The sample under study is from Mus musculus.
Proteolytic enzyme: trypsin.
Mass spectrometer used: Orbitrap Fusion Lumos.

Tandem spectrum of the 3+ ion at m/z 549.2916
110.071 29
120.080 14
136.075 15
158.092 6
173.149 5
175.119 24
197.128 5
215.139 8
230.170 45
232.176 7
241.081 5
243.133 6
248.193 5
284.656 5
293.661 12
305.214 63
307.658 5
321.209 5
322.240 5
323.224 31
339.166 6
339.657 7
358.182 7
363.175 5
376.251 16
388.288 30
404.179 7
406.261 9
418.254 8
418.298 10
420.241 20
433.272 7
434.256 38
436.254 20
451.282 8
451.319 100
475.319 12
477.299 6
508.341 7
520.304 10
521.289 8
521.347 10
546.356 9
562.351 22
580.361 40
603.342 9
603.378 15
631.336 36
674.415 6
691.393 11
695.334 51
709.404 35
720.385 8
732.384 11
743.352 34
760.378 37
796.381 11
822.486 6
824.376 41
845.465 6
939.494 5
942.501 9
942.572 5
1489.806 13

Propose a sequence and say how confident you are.
1. (tmtpro)-ENM(ox)ELEEK(tmtpro) 99%

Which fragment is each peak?
  305.214 cleaved tag
  406.261 a1
  434.256 b1
  451.319 y1
  520.304 a2
  562.351 y2-H2O
  580.361 y2
  631.336 b3-CH4SO
  691.393 y3-H2O
  695.334 b3
  709.404 y3
  760.378 b4-CH4SO
  796.381 a4
  822.486 y4
  824.376 b4

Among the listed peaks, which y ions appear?
y1, y2, y3 and y4.

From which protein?
SWI/SNF-related matrix-associated actin-dependent regulator of chromatin subfamily A member 5 (Smarca5, Q91ZW3), residues 1010 to 1017.

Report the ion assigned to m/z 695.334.
What appears at m/z 695.334 is b3, namely the first 3 residues (ENM), charge 1+.